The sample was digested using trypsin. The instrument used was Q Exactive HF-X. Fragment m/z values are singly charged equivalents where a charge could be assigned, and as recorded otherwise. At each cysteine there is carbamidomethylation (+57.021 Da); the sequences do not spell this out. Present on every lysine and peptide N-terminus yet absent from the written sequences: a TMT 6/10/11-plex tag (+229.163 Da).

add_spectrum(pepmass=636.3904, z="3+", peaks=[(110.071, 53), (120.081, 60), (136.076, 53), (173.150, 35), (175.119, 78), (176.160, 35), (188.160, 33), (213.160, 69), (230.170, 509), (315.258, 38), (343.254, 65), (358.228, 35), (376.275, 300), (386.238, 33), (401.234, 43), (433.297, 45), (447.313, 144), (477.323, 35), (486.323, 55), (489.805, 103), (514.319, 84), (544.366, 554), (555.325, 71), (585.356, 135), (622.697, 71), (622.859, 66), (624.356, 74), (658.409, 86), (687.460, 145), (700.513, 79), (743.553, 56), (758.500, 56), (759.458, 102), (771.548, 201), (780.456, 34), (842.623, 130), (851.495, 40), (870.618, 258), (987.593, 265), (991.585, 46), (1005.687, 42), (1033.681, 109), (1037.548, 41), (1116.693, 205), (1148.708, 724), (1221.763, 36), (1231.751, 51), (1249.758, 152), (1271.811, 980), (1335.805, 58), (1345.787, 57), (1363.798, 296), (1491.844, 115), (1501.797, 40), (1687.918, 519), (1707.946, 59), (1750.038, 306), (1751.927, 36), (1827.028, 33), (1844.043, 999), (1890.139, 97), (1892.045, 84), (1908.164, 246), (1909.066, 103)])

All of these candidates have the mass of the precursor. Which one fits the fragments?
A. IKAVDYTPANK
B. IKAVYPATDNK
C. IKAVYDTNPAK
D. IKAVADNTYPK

Answer C: IKAVYDTNPAK. Matched fragment ions of the b and y series: 10 for A, 7 for B, 14 for C and 7 for D.

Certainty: 0.99
Labelled peaks: 1148.71: b6 | 544.37: y3 | 230.17: whole tag | 376.28: y1 | 1363.80: b8 | 870.62: b4 | 771.55: b3 | 1249.76: b7 | 447.31: y2 | 842.62: a4 | 1033.68: b5 | 759.46: y5 | 658.41: y4 | 700.51: b2 | 343.25: b1 | 1335.81: a8 | 1345.79: b8-H2O | 743.55: a3 | 136.08: immonium Y | 1231.75: b7-H2O | 1005.69: a5 | 1037.55: y7 | 315.26: a1 | 1221.76: a7